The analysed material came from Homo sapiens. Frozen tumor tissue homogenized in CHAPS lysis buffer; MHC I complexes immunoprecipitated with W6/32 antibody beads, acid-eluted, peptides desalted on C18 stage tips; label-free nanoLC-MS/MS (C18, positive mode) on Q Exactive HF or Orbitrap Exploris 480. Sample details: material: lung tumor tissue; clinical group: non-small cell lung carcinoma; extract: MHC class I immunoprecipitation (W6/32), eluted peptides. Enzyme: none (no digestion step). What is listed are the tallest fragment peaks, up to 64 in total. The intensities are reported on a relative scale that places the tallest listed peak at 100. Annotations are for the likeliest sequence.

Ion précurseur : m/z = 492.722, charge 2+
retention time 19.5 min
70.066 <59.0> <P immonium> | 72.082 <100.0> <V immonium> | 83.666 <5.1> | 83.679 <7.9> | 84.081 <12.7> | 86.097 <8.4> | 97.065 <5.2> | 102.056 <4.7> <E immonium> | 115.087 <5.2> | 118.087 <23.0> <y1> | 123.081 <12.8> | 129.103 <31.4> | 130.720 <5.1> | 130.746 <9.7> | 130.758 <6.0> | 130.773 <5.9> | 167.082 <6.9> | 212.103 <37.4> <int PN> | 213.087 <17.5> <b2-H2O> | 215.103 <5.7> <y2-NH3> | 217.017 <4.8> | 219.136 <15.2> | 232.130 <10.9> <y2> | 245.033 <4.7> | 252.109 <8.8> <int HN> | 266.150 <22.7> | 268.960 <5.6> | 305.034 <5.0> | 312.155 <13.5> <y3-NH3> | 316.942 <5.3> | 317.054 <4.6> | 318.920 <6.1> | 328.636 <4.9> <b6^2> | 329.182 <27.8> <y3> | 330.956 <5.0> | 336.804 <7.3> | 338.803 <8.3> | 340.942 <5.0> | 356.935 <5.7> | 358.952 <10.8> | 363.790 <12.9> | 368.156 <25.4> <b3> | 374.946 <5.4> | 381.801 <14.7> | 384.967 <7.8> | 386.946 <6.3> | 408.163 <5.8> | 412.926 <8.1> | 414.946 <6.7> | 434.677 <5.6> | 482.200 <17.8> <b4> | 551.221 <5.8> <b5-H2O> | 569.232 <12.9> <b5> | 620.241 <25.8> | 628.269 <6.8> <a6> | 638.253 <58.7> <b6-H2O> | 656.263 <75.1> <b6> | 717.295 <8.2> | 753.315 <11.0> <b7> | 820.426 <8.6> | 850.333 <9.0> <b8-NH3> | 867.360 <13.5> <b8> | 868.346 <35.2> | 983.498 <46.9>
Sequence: TEHNSSPNV (0.99)
Mods: none | Molecular formula: C39H61N13O17 | From protein: Ras GTPase-activating protein nGAP (RASAL2, Q9UJF2) | Taxon: Homo sapiens